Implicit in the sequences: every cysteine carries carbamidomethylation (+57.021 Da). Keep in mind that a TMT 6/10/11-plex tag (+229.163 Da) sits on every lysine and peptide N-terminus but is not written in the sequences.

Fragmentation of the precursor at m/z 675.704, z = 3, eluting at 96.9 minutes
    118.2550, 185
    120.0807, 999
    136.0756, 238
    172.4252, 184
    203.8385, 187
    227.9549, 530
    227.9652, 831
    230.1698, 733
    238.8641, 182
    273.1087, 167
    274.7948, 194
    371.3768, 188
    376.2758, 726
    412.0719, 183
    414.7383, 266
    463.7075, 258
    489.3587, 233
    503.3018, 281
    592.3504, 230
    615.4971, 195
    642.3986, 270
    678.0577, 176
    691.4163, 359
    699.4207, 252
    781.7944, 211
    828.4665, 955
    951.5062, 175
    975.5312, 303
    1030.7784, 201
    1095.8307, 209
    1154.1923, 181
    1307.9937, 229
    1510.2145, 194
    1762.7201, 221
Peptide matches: {"ATTPVEFVMEVTDK": 0.99}
Modified residues: only the fixed ones
Molecular formula: C85[13C]8H151N17[15N]2O28S
Matched intensity: 46%
Bond coverage: 8 of 13
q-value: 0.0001
Order not shown by the fragments: A1-T3, P4-V5, M9-E10, T12-D13
Interpreted peaks:
ion	m/z
F immonium	120.0807
b6	828.4665
tag ion	230.1698
y1	376.2758
y4	691.4163
b7	975.5312
b3	503.3018
b5	699.4207
y3	592.3504
y6	951.5062

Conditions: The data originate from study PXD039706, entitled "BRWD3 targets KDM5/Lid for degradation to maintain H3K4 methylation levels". The sample was taken from Drosophila melanogaster. Recorded for this sample: material: embryos; time: 18-24 h after egg laying; extract: anti-HA immunoprecipitation; mixed conditions: BRWD3-HA IP and Oregon-R control IP, 3 replicates each. Enzyme: trypsin. The instrument in this experiment was Orbitrap Fusion; ions were fragmented by HCD.